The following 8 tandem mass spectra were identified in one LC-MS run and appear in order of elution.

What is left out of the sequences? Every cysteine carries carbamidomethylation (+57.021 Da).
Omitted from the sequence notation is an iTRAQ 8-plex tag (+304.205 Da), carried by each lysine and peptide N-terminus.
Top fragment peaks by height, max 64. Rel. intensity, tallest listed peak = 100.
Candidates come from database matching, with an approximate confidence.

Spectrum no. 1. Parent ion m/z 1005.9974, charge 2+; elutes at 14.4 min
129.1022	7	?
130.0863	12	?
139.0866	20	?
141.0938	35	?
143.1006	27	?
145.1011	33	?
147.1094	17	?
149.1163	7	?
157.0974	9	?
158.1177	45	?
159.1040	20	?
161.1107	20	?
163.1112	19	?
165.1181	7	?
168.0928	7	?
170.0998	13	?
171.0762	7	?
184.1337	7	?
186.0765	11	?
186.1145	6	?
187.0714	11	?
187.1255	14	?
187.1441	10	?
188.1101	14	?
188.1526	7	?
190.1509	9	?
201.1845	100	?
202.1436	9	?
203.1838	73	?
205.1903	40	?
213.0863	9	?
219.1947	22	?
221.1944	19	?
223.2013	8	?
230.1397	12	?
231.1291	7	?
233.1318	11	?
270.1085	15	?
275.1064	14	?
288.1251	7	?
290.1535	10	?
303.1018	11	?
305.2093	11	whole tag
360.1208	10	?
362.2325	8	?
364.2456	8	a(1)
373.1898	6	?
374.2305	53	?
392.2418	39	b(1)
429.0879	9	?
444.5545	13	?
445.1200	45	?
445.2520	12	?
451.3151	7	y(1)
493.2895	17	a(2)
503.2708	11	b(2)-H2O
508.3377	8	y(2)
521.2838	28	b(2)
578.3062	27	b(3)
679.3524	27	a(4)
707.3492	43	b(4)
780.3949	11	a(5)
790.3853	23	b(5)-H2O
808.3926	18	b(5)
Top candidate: SEGETIM[Oxidation]SSNM[Oxidation]GK (confidence 0.99)
PTMs: oxidation on M7 and oxidation on M11 | Error: -2.8 ppm | Matched intensity: 23% | Bonds covered: 7 of 12 | Order not shown by the fragments: I6-M11

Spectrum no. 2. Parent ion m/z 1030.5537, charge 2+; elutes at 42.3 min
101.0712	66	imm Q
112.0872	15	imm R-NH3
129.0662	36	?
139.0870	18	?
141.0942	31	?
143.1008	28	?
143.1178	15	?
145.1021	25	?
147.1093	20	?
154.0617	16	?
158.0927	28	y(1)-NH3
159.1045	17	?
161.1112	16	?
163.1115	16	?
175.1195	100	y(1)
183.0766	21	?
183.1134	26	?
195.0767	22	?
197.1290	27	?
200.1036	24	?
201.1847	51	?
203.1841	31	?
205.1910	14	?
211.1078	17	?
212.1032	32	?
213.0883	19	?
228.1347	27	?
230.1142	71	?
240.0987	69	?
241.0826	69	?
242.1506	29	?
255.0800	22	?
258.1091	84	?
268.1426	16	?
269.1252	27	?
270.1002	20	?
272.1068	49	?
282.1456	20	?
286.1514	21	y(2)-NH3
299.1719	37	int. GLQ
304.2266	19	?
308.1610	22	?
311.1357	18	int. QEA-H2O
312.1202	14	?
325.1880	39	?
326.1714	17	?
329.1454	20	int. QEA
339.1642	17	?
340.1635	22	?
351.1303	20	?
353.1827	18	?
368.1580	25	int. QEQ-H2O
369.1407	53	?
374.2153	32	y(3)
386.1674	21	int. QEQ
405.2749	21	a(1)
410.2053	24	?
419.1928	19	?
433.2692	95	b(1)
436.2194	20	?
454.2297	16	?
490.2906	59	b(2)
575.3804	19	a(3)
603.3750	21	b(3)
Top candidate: QGLQEQLTQVQEAQR (confidence 0.90)
PTMs: only the fixed ones | Error: -1.8 ppm | Matched intensity: 31% | Bonds covered: 5 of 14 | Order not shown by the fragments: Q4-E12, A13-Q14

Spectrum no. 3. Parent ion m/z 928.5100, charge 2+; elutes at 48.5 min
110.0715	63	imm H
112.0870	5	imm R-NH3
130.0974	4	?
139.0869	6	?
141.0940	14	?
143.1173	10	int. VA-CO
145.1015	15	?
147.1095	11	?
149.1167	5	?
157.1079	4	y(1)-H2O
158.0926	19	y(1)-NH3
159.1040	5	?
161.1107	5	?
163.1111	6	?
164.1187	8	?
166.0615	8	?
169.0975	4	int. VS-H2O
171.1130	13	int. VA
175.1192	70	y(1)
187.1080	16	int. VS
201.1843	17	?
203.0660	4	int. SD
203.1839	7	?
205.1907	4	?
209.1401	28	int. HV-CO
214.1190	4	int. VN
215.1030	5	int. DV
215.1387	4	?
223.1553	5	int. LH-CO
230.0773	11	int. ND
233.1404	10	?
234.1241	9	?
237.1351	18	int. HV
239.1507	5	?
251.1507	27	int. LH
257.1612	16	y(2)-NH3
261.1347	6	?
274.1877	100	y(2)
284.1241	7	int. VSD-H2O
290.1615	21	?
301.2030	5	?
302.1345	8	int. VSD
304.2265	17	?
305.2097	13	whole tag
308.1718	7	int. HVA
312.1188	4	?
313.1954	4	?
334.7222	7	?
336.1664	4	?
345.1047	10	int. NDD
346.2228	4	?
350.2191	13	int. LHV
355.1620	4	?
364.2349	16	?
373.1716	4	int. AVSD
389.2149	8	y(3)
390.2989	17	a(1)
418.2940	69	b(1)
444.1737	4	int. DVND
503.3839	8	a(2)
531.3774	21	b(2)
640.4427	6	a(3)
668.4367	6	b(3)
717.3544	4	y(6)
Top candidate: LLHVAVSDVNDDVR (confidence 0.99)
PTMs: only the fixed ones | Error: -2.8 ppm | Matched intensity: 73% | Bonds covered: 7 of 13 | Order not shown by the fragments: V4-D8, V9-D11

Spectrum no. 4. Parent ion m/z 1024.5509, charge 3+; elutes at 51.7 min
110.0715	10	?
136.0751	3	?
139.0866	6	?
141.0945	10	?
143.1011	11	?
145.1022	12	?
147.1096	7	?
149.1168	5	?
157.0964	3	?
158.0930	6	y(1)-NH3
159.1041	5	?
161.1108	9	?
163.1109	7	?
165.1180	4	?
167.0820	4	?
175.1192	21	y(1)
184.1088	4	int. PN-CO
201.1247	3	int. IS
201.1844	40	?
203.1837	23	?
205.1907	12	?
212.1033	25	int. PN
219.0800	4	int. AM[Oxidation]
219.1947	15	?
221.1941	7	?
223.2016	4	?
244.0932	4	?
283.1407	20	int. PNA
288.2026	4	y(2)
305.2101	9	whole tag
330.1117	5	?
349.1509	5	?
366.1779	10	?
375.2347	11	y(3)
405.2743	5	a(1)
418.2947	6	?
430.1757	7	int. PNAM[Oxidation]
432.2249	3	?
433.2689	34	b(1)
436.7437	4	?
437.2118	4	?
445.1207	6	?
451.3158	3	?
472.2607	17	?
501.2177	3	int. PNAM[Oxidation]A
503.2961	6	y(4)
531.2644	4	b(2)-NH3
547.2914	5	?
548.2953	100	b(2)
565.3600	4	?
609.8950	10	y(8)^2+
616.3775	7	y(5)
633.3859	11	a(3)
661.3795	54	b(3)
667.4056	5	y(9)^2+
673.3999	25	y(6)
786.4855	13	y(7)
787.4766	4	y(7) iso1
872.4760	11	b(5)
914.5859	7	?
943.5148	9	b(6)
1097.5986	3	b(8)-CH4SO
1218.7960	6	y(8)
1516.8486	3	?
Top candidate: QDLPNAM[Oxidation]AISEM[Oxidation]TDKLGLQSLR (confidence 0.99)
PTMs: oxidation on M7 and oxidation on M12 | Error: +1.8 ppm | Matched intensity: 60% | Bonds covered: 14 of 21 | Order not shown by the fragments: P4-N5, M7-T13

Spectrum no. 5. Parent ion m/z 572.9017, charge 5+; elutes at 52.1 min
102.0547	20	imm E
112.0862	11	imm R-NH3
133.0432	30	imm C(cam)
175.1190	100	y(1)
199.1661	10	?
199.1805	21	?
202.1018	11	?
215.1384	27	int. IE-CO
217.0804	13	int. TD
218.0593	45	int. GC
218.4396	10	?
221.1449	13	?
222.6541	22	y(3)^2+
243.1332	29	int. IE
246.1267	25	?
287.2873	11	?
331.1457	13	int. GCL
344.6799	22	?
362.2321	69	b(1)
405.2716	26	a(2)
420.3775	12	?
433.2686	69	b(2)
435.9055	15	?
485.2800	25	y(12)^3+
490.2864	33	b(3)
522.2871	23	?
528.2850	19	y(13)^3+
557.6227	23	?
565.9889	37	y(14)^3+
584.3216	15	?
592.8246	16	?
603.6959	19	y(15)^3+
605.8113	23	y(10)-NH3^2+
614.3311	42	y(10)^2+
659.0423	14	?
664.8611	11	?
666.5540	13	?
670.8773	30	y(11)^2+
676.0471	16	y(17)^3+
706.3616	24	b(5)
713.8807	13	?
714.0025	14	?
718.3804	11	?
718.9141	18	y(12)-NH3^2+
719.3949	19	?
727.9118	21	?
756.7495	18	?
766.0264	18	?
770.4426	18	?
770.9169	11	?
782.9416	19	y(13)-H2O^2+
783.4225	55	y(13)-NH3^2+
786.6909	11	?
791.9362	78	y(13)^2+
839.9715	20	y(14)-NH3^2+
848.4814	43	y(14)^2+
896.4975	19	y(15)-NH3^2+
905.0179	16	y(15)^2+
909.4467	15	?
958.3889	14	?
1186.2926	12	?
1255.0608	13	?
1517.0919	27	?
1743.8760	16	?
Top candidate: GAGTDEGCLIEILASRNPEEIRR (confidence 0.99)
PTMs: only the fixed ones | Error: -3.3 ppm | Matched intensity: 66% | Bonds covered: 13 of 22 | Order not shown by the fragments: T4-D5, G7-C8, A14-E20, I21-R22

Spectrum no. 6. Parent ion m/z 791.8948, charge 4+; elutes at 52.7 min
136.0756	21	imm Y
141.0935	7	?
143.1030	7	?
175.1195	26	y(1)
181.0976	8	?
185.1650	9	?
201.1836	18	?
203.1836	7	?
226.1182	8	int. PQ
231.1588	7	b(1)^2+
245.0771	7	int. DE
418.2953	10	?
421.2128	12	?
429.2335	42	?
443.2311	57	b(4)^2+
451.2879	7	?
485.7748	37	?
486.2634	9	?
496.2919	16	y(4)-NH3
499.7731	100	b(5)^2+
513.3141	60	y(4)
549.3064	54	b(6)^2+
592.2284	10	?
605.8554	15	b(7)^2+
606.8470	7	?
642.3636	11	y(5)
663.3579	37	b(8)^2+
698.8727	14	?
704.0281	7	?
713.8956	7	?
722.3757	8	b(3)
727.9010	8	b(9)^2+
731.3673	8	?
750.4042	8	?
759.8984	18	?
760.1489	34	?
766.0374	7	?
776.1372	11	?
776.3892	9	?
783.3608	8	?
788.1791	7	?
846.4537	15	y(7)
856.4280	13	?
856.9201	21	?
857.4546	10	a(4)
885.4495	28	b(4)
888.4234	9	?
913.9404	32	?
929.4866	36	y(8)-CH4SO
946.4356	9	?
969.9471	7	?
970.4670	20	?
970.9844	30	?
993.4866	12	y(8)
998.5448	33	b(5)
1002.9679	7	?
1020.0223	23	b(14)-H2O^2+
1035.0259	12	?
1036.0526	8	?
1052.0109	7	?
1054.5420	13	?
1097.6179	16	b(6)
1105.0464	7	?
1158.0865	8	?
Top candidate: RCTYLVLDEADRM[Oxidation]LDM[Oxidation]GFEPQIR (confidence 0.99)
PTMs: oxidation on M13 and oxidation on M16 | Error: +3.0 ppm | Matched intensity: 54% | Bonds covered: 13 of 22 | Order not shown by the fragments: C2-T3, A10-D15, G17-F18, P20-I22

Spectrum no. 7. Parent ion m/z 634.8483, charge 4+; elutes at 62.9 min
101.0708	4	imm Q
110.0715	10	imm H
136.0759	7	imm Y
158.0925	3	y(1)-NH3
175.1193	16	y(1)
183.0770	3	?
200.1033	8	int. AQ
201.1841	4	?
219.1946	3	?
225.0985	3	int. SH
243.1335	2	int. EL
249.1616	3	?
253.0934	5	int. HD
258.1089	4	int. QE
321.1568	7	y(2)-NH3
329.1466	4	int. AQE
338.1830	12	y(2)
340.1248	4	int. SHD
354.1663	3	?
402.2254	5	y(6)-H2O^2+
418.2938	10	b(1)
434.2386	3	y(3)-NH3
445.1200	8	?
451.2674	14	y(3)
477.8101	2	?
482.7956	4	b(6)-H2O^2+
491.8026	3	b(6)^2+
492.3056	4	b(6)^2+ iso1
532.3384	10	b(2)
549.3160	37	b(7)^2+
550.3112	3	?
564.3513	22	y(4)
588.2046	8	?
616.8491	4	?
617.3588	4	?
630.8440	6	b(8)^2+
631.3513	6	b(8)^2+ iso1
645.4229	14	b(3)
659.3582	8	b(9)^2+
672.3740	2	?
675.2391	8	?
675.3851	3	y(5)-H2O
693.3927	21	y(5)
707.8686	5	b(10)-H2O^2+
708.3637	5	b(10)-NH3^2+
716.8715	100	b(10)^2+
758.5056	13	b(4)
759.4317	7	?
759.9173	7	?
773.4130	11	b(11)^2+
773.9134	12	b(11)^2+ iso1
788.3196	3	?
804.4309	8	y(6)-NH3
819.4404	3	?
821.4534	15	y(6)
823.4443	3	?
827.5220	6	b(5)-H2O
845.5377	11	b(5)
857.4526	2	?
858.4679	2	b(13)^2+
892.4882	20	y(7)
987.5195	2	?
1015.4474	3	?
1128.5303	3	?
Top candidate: INLLSHDYGDIVAQELLYR (confidence 0.99)
PTMs: only the fixed ones | Error: +0.0 ppm | Matched intensity: 84% | Bonds covered: 18 of 18 | Order not shown by the fragments: none

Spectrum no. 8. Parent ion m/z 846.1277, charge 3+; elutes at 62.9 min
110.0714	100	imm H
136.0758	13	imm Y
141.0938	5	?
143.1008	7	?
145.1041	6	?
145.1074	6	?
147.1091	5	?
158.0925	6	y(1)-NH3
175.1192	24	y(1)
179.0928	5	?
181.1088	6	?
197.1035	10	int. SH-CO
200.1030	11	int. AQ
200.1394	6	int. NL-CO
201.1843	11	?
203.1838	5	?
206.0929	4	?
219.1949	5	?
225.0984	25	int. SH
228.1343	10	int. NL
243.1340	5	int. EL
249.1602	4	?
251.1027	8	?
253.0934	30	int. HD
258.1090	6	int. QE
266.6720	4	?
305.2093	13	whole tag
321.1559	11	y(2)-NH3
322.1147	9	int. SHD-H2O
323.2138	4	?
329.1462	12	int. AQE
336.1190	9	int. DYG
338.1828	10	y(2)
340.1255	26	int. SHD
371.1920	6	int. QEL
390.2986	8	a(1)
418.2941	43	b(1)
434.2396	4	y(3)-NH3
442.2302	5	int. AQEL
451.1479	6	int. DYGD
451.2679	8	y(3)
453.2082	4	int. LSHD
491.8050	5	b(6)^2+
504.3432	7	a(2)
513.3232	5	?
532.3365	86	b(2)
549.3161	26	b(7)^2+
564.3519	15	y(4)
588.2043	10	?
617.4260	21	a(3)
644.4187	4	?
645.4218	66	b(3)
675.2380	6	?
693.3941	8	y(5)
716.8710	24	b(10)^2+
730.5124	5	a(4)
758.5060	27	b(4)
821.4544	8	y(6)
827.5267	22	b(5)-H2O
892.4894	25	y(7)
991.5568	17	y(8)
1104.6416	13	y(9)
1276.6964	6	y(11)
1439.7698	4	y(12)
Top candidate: INLLSHDYGDIVAQELLYR (confidence 0.99)
PTMs: only the fixed ones | Error: -1.1 ppm | Matched intensity: 88% | Bonds covered: 16 of 18 | Order not shown by the fragments: S5-H6, G9-D10

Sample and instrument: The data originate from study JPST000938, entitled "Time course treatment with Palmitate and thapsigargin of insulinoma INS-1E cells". Organism of origin: Rattus rattus. Sample details: material: INS-1E insulinoma cells; strain: INS-1E. The protease here was trypsin. The instrument in this experiment was LTQ Orbitrap Velos; ions were fragmented by HCD.